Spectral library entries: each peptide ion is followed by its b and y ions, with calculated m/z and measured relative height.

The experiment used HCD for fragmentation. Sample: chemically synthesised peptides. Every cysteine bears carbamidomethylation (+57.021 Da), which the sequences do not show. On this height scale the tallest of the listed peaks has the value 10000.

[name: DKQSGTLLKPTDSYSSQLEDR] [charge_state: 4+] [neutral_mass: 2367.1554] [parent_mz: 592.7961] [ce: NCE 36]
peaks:
175.119   4839 [y1+]
244.129   1158 [b2+]
290.146   3899 [y2+]
372.188   1080 [b3+]
419.188   5498 [y3+]
459.220   460 [b4+]
532.273   10000 [y4+]
585.330   351 [b11++]
600.262   362 [y10++]
617.289   1008 [b6+]
637.322   401 [y17+++]
642.843   1394 [b12++]
660.331   3113 [y5+]
686.359   1093 [b13++]
730.373   1622 [b7+]
747.363   5581 [y6+]
767.891   407 [b14++]
834.395   3840 [y7+]
843.457   1803 [b8+]

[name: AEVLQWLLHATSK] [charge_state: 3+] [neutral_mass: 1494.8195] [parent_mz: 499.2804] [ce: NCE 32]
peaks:
147.113   1344 [y1+]
201.087   10000 [b2+]
234.145   1222 [y2+]
300.155   2529 [b3+]
328.690   375 [y6++]
335.193   1060 [y3+]
385.232   676 [y7++]
406.230   1678 [y4+]
478.272   2544 [y8++]
542.301   2100 [y9++]
543.289   3323 [y5+]
581.324   938 [b10++]
598.843   3989 [y10++]
648.377   5288 [y11++]
656.373   3372 [y6+]
712.898   485 [y12++]
769.457   3245 [y7+]
955.536   5947 [y8+]
1083.595   1356 [y9+]

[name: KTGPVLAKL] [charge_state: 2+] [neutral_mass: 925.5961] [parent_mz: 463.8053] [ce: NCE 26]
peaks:
132.102   1708 [y1+]
230.150   1349 [b2+]
260.197   3533 [y2+]
331.234   1766 [y3+]
398.258   1415 [b8++]
444.318   1121 [y4+]
483.293   1234 [b5+]
596.377   2705 [b6+]
640.439   705 [y6+]
667.414   10000 [b7+]
697.461   5536 [y7+]
795.509   2158 [b8+]
798.508   7688 [y8+]

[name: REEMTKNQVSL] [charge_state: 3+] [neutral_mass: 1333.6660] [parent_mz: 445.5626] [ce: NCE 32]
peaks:
132.102   10000 [y1+]
219.134   9512 [y2+]
415.194   4907 [b3+]
445.213   1465 [b7++]
446.261   3618 [y4+]
509.243   5288 [b8++]
546.234   2720 [b4+]
647.282   4429 [b5+]
775.377   3286 [b6+]

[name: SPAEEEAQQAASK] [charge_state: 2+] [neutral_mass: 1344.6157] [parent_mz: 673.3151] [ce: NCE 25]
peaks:
147.113   1370 [y1+]
185.092   4426 [b2+]
234.145   4114 [y2+]
256.129   4497 [b3+]
305.182   3523 [y3+]
376.219   2776 [y4+]
385.172   6045 [b4+]
481.233   199 [y9++]
504.278   2859 [y5+]
514.214   3850 [b5+]
545.754   139 [y10++]
581.273   2118 [y11++]
629.799   10000 [y12++]
632.336   3481 [y6+]
643.257   3130 [b6+]
703.373   5698 [y7+]
714.294   1804 [b7+]
832.416   7080 [y8+]
842.353   1678 [b8+]
961.458   9824 [y9+]
970.411   1365 [b9+]
1041.448   1660 [b10+]
1090.501   6704 [y10+]
1112.485   2500 [b11+]
1161.538   6484 [y11+]
1199.517   803 [b12+]

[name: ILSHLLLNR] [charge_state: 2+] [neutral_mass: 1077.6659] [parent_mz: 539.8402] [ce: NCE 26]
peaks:
175.119   646 [y1+]
227.175   1838 [b2+]
289.162   612 [y2+]
314.207   175 [b3+]
383.240   2832 [y6++]
402.246   1168 [y3+]
426.756   10000 [y7++]
451.266   1346 [b4+]
483.298   3943 [y8++]
515.330   3035 [y4+]
564.350   1401 [b5+]
628.414   3459 [y5+]
677.434   690 [b6+]
765.473   1372 [y6+]
790.519   163 [b7+]
852.505   5854 [y7+]
965.589   570 [y8+]